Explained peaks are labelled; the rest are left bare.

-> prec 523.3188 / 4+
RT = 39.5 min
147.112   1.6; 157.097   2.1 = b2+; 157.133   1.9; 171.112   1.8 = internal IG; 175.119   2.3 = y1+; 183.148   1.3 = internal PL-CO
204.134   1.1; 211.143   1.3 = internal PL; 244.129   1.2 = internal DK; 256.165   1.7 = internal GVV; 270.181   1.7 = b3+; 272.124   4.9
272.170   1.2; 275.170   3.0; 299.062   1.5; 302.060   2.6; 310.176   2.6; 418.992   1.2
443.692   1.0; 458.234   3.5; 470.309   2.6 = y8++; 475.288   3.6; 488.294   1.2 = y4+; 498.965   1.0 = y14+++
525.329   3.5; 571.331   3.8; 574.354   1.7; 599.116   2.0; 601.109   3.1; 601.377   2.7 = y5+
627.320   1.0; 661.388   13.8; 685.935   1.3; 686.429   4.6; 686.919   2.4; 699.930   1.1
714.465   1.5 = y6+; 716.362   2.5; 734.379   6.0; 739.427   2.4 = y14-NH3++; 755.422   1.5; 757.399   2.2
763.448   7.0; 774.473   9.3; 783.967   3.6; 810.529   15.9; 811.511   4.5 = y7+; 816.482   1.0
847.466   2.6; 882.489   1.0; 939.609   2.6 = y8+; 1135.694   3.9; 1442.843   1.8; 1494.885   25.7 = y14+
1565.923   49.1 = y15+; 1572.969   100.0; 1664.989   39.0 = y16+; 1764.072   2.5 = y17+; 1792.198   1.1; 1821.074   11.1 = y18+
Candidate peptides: {"GVIGVVAGGGRIDKPLLK[Carbamidomethyl]AGR": "medium"}
Measured neutral mass: 2089.246 Da

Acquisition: The sample derives from Candida albicans. Recorded for this sample: strain: T0; genotype: wild type; material: cells; medium: YPD; time: exponential phase (OD 1.0-1.5). Proteolytic enzyme: trypsin. Spectra were acquired on Q Exactive.